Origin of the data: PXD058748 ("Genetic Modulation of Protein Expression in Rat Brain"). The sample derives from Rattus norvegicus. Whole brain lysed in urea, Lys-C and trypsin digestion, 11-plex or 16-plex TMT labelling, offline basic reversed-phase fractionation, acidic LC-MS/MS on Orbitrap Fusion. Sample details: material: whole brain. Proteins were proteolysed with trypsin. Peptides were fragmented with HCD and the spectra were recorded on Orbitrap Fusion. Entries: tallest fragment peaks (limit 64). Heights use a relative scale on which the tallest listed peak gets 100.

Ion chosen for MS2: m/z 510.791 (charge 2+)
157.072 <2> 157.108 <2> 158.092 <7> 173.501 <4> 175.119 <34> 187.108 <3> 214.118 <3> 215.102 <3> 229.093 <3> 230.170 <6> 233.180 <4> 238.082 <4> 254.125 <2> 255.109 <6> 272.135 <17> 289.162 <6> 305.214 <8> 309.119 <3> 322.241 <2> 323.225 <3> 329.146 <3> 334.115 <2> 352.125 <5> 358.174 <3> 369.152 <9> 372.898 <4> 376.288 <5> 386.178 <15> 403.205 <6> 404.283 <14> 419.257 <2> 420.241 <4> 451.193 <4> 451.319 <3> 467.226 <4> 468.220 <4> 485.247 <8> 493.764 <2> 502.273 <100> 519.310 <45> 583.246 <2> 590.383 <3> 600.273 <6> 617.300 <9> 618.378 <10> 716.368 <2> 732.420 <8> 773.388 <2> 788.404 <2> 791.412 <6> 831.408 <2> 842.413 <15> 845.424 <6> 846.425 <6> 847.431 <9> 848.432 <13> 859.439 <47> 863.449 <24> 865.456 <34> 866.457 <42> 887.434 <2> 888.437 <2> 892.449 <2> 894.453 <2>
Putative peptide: (tmtpro)-VDVNGGR (prob. 50%); or (tmtpro)-VDVGNGR (prob. 10%); or (tmtpro)-VDVGGNR (prob. 10%)
The order of two neighbouring residues is in doubt.
Observed mass: 1019.567 Da
Identified fragments under the best match: 157.108 -> y1-H2O, 158.092 -> y1-NH3, 175.119 -> y1, 187.108 -> DV-CO internal, 214.118 -> VN internal, 215.102 -> DV internal, 229.093 -> NGG internal, 272.135 -> y3-NH3, 289.162 -> y3, 305.214 -> intact tag, 329.146 -> DVN internal, 376.288 -> a1, 386.178 -> y4-NH3, 403.205 -> y4, 404.283 -> b1, 485.247 -> y5-NH3, 502.273 -> y5, 519.310 -> b2, 590.383 -> a3, 600.273 -> y6-NH3, 617.300 -> y6, 618.378 -> b3, 732.420 -> b4